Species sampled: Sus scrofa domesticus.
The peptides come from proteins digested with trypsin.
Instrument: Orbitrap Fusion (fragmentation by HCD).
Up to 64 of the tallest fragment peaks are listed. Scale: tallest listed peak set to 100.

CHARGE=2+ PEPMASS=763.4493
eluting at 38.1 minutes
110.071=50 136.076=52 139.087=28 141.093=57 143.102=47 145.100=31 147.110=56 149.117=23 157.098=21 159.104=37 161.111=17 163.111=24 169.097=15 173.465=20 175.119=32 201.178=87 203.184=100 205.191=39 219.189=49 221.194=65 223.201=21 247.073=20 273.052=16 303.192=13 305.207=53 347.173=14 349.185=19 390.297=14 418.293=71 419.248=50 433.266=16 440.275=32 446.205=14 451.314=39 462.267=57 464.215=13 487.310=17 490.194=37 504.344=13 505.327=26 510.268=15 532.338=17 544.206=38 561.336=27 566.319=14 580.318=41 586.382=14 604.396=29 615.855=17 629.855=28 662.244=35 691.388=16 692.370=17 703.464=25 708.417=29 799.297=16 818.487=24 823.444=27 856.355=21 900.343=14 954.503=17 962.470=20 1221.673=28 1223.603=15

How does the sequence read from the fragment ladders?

Precursor: m/z 763.4493; charge: 2+; neutral mass: 1524.884 Da.

The y ladder begins at 19.018 (water plus a proton) and is read from the C-terminus:
y1 451.314: +432.296 = K(+304.21)
y3 708.417: +257.103 = a gap that fits A + W, or C(+57.02) + P, or E + Q (order open)
y4 823.444: +115.027 = D
From the last y ion to the intact peptide (MH+): 702.45 = a gap, not read here

b series, N-terminal residue first, counted from a proton (1.007):
b1 418.293: +417.286 = L/I with the terminal +304.21
b2 505.327: +87.034 = S
b3 604.396: +99.069 = V
b4 703.464: +99.068 = V
b5 818.487: +115.023 = D
Interval from the last b ion to the full peptide (MH+ less H2O): 689.39 = a gap, not read here

What the steps support is (itraq8)-LSVVD[257.103 Da]K(itraq8); they leave the rest open. Any L could be I.

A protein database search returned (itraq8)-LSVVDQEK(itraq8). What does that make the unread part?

257.103 Da is QE, whose residues add up to 257.101.
The whole peptide comes to 1524.897 Da, against 1524.884 measured.

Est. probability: 0.99
Explained peaks: y1 +K(itraq8) 451.314 | y3 +QE 708.417 | y4 +D 823.444 | b1 +(itraq8)-L 418.293 | b2 +S 505.327 | b3 +V 604.396 | b4 +V 703.464 | b5 +D 818.487 | y3-NH3 691.388 | b2-H2O 487.310 | b3-H2O 586.382 | a1 390.297